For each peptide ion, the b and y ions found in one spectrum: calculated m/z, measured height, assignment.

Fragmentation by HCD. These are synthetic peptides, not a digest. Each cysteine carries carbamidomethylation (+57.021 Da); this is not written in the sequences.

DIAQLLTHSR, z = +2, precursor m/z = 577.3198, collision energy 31
175.119 (13) (y1)
229.118 (89) (b2)
262.151 (15) (y2)
300.155 (30) (b3)
363.716 (10) (y6^2+)
399.210 (20) (y3)
427.746 (8) (y7^2+)
428.214 (28) (b4)
463.264 (59) (y8^2+)
500.258 (62) (y4)
519.806 (7) (y9^2+)
541.298 (11) (b5)
613.342 (92) (y5)
726.426 (100) (y6)
854.484 (54) (y7)
925.521 (90) (y8)

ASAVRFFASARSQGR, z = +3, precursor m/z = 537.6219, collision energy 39
159.076 (43) (b2)
175.119 (100) (y1)
230.114 (10) (b3)
232.140 (9) (y2)
329.182 (5) (b4)
337.688 (5) (y6^2+)
360.199 (8) (y3)
381.204 (10) (y7^2+)
390.214 (5) (b7^2+)
416.723 (11) (y8^2+)
447.231 (39) (y4)
469.248 (4) (b9^2+)
485.283 (18) (b5)
490.257 (25) (y9^2+)
563.791 (78) (y10^2+)
582.817 (11) (b11^2+)
603.332 (4) (y5)
632.352 (27) (b6)
690.363 (9) (b13^2+)
718.873 (58) (b14^2+)
761.401 (5) (y7)
779.420 (19) (b7)
832.438 (7) (y8)
850.457 (11) (b8)
937.489 (5) (b9)

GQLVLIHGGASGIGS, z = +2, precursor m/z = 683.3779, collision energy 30
106.050 (16) (y1)
163.071 (41) (y2)
186.087 (100) (b2)
276.155 (5) (y3)
299.171 (78) (b3)
333.177 (4) (y4)
398.240 (19) (b4)
420.209 (5) (y5)
491.246 (3) (y6)
511.324 (12) (b5)
545.804 (10) (b12^2+)
605.289 (8) (y8)
624.408 (6) (b6)
742.348 (26) (y9)
761.467 (18) (b7)
818.488 (5) (b8)
855.432 (18) (y10)
875.510 (8) (b9)
946.547 (17) (b10)
968.516 (37) (y11)
1033.579 (12) (b11)
1067.584 (31) (y12)
1090.600 (88) (b12)
1180.668 (24) (y13)
1203.684 (28) (b13)

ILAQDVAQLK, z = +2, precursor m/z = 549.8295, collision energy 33
147.113 (15) (y1)
227.175 (40) (b2)
260.197 (10) (y2)
298.213 (4) (b3)
388.255 (9) (y3)
426.271 (1) (b4)
436.745 (2) (y8^2+)
459.293 (22) (y4)
558.361 (18) (y5)
673.388 (32) (y6)
801.446 (22) (y7)
839.462 (1) (b8)
872.484 (100) (y8)
985.568 (21) (y9)

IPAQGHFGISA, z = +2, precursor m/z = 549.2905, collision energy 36
177.087 (100) (y2)
211.144 (23) (b2)
282.181 (3) (b3)
290.171 (3) (y3)
376.198 (7) (b7^2+)
404.709 (51) (b8^2+)
467.261 (2) (b5)
492.749 (36) (y10^2+)
494.261 (9) (y5)
604.320 (22) (b6)
631.320 (12) (y6)
688.341 (22) (y7)
751.389 (5) (b7)
808.410 (81) (b8)
816.400 (17) (y8)
887.437 (49) (y9)
921.494 (5) (b9)
984.490 (33) (y10)

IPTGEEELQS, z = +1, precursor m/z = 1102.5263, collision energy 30
211.144 (15) (b2)
369.213 (7) (b4)
498.256 (22) (b5)
627.298 (32) (b6)
756.341 (100) (b7)
869.425 (40) (b8)
989.442 (18) (y9)
997.484 (26) (b9)